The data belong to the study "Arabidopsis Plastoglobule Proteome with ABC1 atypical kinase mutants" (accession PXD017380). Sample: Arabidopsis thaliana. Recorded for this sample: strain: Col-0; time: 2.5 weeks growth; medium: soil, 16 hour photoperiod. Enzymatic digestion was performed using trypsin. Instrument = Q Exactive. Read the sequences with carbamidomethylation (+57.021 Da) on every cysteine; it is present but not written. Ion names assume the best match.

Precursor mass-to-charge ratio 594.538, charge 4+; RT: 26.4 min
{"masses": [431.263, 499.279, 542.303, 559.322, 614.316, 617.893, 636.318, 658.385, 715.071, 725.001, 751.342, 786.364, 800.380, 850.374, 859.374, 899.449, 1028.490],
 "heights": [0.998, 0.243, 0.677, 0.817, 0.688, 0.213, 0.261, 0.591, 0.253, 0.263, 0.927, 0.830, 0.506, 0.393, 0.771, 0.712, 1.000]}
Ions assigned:
  431.263 y4
  559.322 y5 +Q
  658.385 y6 +V
  614.316 b6
  800.380 b8 +GE
  899.449 b9 +V
  1028.490 b10 +E
  636.318 b12++ +KD
  751.342 b14++ +DD
  859.374 b16++ +SE
  542.303 y5-NH3
  850.374 b16-H2O++
Candidates:
  KGELADGEVEKDDDSEVQIGNK: probable, 90%
Molecular formula: C97H159N27O42
Calculated mass: 2374.1136 Da
Share of listed intensity explained: 82%
Bond coverage: 9 of 21